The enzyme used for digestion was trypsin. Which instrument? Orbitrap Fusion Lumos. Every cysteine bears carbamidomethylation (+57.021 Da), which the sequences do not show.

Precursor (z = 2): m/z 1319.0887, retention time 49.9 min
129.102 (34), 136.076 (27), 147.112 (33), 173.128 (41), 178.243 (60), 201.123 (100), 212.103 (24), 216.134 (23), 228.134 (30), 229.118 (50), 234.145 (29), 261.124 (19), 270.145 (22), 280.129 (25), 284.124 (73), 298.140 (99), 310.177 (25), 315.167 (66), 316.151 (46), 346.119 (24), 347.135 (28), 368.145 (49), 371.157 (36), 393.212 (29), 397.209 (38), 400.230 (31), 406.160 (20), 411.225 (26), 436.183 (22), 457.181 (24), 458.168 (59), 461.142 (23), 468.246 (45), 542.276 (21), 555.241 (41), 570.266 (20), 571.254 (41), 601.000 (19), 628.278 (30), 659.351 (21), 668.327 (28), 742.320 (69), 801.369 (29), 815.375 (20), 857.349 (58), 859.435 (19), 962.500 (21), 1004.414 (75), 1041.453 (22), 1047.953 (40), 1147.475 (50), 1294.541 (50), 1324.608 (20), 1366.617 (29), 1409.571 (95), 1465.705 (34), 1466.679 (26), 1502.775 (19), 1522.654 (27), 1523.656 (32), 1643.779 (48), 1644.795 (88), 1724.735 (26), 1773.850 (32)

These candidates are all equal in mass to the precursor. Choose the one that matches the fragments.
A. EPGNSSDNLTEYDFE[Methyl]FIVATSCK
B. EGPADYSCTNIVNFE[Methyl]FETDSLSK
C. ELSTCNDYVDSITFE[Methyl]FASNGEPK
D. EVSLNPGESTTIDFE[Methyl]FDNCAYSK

Answer: D
Matched b and y fragment ions: 2 for A, 3 for B, 1 for C and 16 for D.

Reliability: probable, 90%
Fragment matches: 201.123 -> a2; 298.140 -> b3-H2O; 1409.571 -> y11; 1004.414 -> y8; 284.124 -> int PGE; 742.320 -> y6; 315.167 -> int SLN; 857.349 -> y7; 229.118 -> b2; 1294.541 -> y10; 1147.475 -> y9; 316.151 -> b3; 468.246 -> y4; 1047.953 -> y18^2; 397.209 -> y3; 371.157 -> int PGES; 129.102 -> y1-H2O; 147.112 -> y1; 1523.656 -> y12+i; 628.278 -> y5; 228.134 -> int LN; 234.145 -> y2; 1522.654 -> y12; 136.076 -> immonium Y; 411.225 -> b4-H2O; 1724.735 -> y14; 212.103 -> int NP; 346.119 -> int NCA; 216.134 -> y2-H2O; 461.142 -> int DNCA; 406.160 -> int DFE[Methyl]